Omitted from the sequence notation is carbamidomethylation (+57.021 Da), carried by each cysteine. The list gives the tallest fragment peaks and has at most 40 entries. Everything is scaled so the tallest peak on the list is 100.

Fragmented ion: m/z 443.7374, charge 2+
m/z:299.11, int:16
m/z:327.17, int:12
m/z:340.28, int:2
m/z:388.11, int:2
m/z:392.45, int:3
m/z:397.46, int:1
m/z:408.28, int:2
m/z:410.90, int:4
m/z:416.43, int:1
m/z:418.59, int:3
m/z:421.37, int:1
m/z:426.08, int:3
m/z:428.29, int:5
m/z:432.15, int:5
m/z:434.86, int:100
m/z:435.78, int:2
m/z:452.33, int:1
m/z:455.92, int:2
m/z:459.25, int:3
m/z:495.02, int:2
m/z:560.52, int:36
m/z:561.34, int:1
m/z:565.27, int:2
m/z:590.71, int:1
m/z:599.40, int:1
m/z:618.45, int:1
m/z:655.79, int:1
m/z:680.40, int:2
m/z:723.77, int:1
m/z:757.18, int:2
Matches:
  YYTAAVAK (0.95)
PTMs: none | Theoretical neutral mass: 885.4596 Da | Explained intensity: 79% | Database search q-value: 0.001 | Specificity: one end was not made by the enzyme
Marked peaks: 299.11 a2 | 327.17 b2 | 428.29 b3 | 434.86 parent-H2O^2 | 459.25 y5 | 560.52 y6 | 561.34 y6 iso1

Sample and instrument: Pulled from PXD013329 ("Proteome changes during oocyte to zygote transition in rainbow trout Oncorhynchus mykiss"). The sample was prepared from Oncorhynchus mykiss. Sample conditions: material: egg; extract: 1% SDS lysate, in-gel trypsin digest. Proteolysis: trypsin. Instrument: LTQ Orbitrap Elite (fragmentation by CID). Fragment tolerance: 0.5 m/z.